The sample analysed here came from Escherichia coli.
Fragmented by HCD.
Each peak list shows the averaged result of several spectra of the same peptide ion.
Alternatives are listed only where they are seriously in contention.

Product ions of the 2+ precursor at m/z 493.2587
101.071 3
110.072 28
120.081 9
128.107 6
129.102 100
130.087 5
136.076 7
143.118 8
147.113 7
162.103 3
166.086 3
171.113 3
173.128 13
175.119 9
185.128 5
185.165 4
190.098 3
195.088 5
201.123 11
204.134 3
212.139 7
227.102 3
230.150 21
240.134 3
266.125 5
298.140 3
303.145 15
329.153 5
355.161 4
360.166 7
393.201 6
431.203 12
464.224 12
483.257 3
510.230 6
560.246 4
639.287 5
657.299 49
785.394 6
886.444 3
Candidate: VTKPEAGHF [0.99]
Chemical formula: C45H68N12O13; Calculated monoisotopic mass: 984.5029 Da; Cleavages seen: 8 of 8; Protein's organism: Escherichia coli; Residues the ladder does not order: none
Peak annotations: 166.086 (y1), 303.145 (y2), 360.166 (y3), 431.203 (y4), 560.246 (y5), 657.299 (y6), 329.153 (y6^2+), 785.394 (y7), 393.201 (y7^2+), 886.444 (y8), 201.123 (b2), 639.287 (y6-H2O), 173.128 (a2), 195.088 (internal-GH), 212.139 (internal-TK-H2O), 227.102 (internal-PE), 230.150 (internal-TK), 266.125 (internal-AGH), 298.140 (internal-PEA), 355.161 (internal-PEAG), 110.072 (imm(H)), 120.081 (imm(F))